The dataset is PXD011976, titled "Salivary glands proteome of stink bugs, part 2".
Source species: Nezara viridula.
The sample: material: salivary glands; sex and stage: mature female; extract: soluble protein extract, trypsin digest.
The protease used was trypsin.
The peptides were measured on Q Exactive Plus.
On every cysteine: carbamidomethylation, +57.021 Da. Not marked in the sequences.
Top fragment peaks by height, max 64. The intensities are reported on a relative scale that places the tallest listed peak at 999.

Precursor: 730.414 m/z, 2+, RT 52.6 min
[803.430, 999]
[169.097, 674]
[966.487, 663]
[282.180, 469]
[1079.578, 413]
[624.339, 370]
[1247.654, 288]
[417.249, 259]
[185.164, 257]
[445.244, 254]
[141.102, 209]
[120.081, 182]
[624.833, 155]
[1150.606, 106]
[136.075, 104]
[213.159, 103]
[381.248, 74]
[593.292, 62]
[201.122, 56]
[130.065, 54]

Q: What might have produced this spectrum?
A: VLPALYPLFDSPK (confidence 99%)

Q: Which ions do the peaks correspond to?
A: 593.292 (y5); 803.430 (y7); 966.487 (y8); 1079.578 (y9); 1150.606 (y10); 1247.654 (y11); 624.339 (y11^2); 213.159 (b2); 381.248 (b4); 185.164 (a2); 141.102 (int(PA-CO)); 169.097 (int(PA)); 282.180 (int(LPA)); 445.244 (int(PALY)); 120.081 (immonium F); 136.075 (immonium Y)

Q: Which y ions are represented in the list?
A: y5, y7, y8, y9, y10 and y11.